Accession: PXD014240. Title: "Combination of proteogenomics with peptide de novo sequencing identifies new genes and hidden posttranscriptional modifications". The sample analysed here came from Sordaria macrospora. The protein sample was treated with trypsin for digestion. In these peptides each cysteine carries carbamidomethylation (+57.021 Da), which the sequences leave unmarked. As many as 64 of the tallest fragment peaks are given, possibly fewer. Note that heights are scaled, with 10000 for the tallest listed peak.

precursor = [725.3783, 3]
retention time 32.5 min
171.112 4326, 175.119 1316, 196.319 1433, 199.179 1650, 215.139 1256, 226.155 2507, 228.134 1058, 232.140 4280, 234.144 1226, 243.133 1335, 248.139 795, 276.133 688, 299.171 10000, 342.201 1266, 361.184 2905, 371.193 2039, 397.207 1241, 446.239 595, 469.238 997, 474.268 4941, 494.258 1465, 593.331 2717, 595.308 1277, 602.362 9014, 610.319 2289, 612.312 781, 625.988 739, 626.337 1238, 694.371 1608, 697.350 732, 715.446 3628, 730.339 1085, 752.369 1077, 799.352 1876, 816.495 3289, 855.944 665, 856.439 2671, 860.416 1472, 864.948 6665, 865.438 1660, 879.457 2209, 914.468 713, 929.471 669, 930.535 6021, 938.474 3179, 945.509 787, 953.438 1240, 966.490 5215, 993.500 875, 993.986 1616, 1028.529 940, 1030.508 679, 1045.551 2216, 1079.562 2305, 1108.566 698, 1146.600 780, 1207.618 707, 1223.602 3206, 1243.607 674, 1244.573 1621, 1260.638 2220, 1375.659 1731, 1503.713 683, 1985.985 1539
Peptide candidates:
1. AVQFPKQDNTDNTIKIEGR (0.99)
Mods: none
Calculated monoisotopic mass: 2173.1127 Da
Explained intensity: 68%
Bonds covered: 16 of 18
From protein: K Homology domain-containing protein (SMACR_06322, A0A8S9A2Y0)
Protein positions: 983-1001
Species: Sordaria macrospora
Observed mass: 2173.113 Da
Matched peaks: [(175.119, "y1"), (232.140, "y2"), (361.184, "y3"), (474.268, "y4"), (602.362, "y5"), (715.446, "y6"), (816.495, "y7"), (930.535, "y8"), (1045.551, "y9"), (1146.600, "y10"), (1260.638, "y11"), (1375.659, "y12"), (1503.713, "y13"), (752.369, "y13++"), (864.948, "y15++"), (938.474, "y16++"), (625.988, "y16+++"), (171.112, "b2"), (299.171, "b3"), (446.239, "b4"), (914.468, "b8"), (1028.529, "b9"), (1244.573, "b11"), (730.339, "b13++"), (1243.607, "y11-NH3"), (855.944, "y15-H2O++"), (856.439, "y15-NH3++"), (929.471, "y16-H2O++"), (1985.985, "y17-H2O"), (993.500, "y17-H2O++"), (993.986, "y17-NH3++"), (215.139, "TI internal"), (226.155, "PK internal"), (228.134, "VQ internal"), (243.133, "IE internal"), (248.139, "QF-CO internal"), (276.133, "QF internal"), (469.238, "PKQD internal")]